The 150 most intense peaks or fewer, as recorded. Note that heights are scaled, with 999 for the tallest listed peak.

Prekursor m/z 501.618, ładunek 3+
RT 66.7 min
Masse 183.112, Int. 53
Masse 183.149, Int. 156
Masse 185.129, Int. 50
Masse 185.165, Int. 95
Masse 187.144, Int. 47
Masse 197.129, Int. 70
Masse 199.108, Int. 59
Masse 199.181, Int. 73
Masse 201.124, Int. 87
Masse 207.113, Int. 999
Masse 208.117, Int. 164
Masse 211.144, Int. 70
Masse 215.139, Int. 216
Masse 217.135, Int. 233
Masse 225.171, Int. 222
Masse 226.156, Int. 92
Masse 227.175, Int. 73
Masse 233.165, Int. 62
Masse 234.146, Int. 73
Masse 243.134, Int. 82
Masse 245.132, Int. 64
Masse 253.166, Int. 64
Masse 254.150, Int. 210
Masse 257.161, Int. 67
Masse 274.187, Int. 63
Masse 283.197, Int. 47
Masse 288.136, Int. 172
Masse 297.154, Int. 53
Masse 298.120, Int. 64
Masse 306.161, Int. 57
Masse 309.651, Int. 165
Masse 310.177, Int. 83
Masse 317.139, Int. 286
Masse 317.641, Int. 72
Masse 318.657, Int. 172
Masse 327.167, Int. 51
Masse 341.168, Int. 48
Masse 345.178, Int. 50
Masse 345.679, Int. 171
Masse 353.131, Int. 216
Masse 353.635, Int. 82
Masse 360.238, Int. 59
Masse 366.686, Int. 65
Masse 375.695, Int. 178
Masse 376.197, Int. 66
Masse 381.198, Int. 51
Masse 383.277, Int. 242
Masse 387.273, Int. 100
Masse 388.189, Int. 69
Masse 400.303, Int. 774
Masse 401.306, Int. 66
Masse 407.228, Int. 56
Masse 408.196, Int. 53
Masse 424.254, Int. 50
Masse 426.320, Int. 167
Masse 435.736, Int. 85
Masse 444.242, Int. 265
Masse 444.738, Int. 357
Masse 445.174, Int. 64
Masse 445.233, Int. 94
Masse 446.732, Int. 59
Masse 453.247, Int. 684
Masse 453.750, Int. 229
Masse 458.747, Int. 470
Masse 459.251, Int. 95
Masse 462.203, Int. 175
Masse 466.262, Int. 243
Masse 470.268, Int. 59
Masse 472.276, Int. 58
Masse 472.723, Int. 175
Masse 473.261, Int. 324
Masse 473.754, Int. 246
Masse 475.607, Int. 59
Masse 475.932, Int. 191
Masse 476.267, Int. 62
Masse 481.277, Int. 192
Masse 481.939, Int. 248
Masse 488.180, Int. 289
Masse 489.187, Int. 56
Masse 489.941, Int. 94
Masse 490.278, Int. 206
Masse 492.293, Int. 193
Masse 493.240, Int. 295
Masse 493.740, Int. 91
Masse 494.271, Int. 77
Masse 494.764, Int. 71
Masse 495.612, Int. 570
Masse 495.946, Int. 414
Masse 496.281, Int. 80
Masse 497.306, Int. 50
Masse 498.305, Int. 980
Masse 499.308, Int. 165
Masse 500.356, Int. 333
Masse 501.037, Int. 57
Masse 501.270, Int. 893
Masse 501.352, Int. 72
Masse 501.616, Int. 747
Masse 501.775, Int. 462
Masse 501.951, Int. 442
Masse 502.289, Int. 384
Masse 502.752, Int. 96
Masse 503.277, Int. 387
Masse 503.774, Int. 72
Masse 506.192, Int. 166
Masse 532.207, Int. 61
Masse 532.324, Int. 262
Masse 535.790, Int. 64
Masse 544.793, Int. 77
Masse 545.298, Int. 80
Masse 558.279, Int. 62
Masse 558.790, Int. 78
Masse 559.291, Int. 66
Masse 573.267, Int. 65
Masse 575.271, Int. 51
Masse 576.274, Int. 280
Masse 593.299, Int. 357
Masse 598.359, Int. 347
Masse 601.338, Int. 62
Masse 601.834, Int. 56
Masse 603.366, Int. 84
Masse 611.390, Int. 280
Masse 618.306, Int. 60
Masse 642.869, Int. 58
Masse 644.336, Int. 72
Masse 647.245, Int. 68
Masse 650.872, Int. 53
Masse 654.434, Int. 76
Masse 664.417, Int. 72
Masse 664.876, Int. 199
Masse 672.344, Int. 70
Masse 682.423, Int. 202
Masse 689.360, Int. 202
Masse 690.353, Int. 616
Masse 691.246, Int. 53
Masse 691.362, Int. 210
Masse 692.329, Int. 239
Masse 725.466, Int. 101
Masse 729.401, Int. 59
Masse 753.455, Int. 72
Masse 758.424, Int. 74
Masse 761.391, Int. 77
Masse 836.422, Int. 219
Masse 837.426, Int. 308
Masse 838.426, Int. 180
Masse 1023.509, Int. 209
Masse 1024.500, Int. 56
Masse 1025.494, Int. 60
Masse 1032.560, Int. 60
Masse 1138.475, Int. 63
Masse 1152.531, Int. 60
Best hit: RLLDLAAPDIIVR and a calcium ion in place of two protons (+37.947 Da), position not fixed by the fragments
Estimated confidence: 0.90
Precursor neutral mass: 1501.832 Da
Annotation: 253.166 b2-NH3+, 257.161 y2-NH3+, 274.187 y2+, 318.657 y5-NH3++, 327.167 y5++, 366.686 y6-H2O++, 375.695 y6++, 376.197 y6++ M+1, 383.277 b3+, 387.273 y3+, 446.732 y8++, 481.277 b4-NH3+, 493.240 b9-H2O++, 493.740 b9-H2O++ M+1, 494.271 y9-H2O++, 494.764 y9-NH3++, 495.612 prec-H2O+++, 495.946 prec-H2O+++ M+1, 496.281 prec-H2O+++ M+2, 498.305 b4+, 499.308 b4+ M+1, 501.616 prec+++, 501.951 prec+++ M+1, 502.289 prec+++ M+2, 503.277 y9++, 503.774 y9++ M+1, 558.790 b10++, 559.291 b10++ M+1, 576.274 int(PD[Cation:Ca]IIV), 611.390 b5+, 654.434 a6+, 664.417 b6-H2O+, 664.876 b12++, 682.423 b6+, 725.466 a7+, 753.455 b7+

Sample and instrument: Conditions of this sample: organism: Escherichia coli prey with Bdellovibrio bacteriovorus predator; strain: B. bacteriovorus HD100 Δbd0875 on E. coli S17-1; material: empty bdelloplasts enriched by Percoll gradient; genotype: predator deletion of bd0875 (MIDAS adhesin). Peptides were generated by digestion with trypsin. MS2 spectra: HCD, acquired on Q Exactive.